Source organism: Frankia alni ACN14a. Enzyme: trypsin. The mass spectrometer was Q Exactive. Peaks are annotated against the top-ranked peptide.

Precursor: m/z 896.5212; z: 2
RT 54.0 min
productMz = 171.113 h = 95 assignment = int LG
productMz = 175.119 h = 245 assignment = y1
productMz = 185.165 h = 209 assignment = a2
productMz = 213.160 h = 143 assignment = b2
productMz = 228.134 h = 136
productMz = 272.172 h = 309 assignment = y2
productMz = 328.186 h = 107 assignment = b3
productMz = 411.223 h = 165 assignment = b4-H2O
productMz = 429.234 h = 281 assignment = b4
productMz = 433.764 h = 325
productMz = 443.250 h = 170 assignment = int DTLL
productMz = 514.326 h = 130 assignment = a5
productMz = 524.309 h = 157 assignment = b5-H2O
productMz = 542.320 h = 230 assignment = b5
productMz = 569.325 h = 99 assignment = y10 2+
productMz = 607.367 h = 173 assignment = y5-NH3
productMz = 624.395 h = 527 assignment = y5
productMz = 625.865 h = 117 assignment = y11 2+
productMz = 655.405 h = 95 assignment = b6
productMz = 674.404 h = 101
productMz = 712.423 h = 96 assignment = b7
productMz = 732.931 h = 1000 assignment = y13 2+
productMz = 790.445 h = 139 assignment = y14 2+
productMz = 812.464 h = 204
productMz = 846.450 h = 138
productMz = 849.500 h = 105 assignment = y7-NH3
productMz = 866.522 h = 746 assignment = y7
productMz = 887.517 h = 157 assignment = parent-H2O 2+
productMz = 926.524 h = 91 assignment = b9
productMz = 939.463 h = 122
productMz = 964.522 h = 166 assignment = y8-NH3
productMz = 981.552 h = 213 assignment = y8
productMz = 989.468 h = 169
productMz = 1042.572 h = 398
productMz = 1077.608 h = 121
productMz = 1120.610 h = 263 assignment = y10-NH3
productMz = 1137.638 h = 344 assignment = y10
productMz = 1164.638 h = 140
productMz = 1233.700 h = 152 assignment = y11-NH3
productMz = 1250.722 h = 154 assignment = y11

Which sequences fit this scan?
{"LVDTLLGVDLEPVRPR": "secure, 99%"}

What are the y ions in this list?
y1, y2, y5, y7, y8, y10, y11, y13 and y14.

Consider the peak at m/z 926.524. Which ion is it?
The signal at m/z 926.524 corresponds to b9, namely the first 9 residues (LVDTLLGVD), charge 1+.